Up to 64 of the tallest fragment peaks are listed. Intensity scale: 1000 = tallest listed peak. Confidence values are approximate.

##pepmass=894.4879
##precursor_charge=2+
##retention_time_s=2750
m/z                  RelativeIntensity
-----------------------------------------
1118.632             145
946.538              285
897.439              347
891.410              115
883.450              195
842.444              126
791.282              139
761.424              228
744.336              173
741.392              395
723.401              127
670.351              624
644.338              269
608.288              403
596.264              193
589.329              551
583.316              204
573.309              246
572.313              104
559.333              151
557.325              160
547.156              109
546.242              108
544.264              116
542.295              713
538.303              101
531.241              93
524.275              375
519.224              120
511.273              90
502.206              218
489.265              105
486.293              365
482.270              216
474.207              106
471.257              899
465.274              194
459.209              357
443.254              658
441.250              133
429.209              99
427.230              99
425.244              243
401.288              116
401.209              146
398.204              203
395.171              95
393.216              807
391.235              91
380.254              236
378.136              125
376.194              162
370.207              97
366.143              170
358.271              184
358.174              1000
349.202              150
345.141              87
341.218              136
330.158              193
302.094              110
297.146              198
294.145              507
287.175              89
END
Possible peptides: {"TQQLAQATGKPAQYIAV": "near certain"}
Mods: none; Calculated monoisotopic mass: 1786.9577 Da; Mass error: +2.0 ppm; Matched intensity: 36%; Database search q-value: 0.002; Source protein: Macrophage migration inhibitory factor (Cadr_000028313, A0A5N4C8Q5); Location: 24-40; Species: Camelus dromedarius; Neutral mass: 1786.961 Da; Order taken from the database: T1-Q3, G9-K10, P11-Q13, Y14-V17
Fragment annotation: [(287.175, "int(TGK)"), (358.174, "b3"), (441.250, "int(QQLA)"), (465.274, "y4"), (471.257, "b4"), (542.295, "b5"), (573.309, "int(PAQYI)"), (589.329, "b12-18(2+)"), (670.351, "b6"), (741.392, "b7"), (761.424, "y7"), (842.444, "b8"), (946.538, "y9"), (1118.632, "y11")]

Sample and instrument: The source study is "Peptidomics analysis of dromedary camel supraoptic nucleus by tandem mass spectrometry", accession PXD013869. Derived from Camelus dromedarius. Sample conditions: run type: fraction series; material: supraoptic nucleus; setting: winter; extract: aqueous 2,5-dihydroxybenzoic acid extract, C18 HPLC fraction. Data were acquired on peptides that had not been treated with a protease. Spectra were acquired on impact HD.